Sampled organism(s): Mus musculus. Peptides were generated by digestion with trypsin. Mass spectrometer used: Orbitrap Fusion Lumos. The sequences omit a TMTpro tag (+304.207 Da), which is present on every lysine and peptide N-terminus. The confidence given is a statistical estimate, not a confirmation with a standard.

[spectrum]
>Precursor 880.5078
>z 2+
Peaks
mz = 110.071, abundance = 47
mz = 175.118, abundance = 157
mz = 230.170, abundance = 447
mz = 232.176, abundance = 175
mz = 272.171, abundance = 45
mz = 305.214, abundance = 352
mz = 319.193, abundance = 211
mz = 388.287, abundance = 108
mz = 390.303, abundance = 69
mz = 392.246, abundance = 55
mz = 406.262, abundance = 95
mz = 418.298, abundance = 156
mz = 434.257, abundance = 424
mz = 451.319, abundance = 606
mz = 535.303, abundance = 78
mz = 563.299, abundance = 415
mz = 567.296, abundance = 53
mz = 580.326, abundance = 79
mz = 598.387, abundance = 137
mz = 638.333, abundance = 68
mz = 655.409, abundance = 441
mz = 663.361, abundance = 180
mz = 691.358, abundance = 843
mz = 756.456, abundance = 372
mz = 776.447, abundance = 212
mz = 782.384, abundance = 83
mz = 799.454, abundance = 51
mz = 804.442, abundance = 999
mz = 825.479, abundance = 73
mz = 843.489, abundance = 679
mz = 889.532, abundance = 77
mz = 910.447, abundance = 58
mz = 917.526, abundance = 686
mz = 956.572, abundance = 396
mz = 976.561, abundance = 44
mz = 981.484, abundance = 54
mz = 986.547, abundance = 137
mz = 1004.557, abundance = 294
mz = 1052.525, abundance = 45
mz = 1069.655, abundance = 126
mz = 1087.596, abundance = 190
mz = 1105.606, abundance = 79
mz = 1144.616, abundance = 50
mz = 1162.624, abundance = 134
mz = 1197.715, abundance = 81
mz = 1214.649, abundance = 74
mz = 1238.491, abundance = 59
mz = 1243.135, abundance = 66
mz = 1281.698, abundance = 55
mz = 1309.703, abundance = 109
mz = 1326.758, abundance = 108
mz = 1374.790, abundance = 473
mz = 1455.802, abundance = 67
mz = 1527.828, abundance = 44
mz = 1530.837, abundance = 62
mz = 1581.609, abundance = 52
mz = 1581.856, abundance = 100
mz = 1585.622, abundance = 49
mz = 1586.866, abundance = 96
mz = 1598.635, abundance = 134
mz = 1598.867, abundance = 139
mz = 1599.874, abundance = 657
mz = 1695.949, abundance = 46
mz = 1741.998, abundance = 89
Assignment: EEQLLSTGFK (prob. 99%)
Chemical formula: C67[13C]14H132N14[15N]4O24
Intensity explained: 67%
Bond coverage: 9 of 9
Protein's organism: Mus musculus
Neutral mass: 1759.001 Da
Order taken from the database: none
Peak annotations:
y1	451.319
y2	598.387
y3	655.409
y4	756.456
y5	843.489
y6	956.572
y7	1069.655
y8	1197.715
y9	1326.758
b1	434.257
b2	563.299
b3	691.358
b4	804.442
b5	917.526
b6	1004.557
b7	1105.606
b8	1162.624
b9	1309.703
y5-H2O	825.479
b6-H2O	986.547
b7-H2O	1087.596
b8-H2O	1144.616
a1	406.262
a2	535.303
a3	663.361
a4	776.447
a5	889.532
a6	976.561
a9	1281.698
tag ion	305.214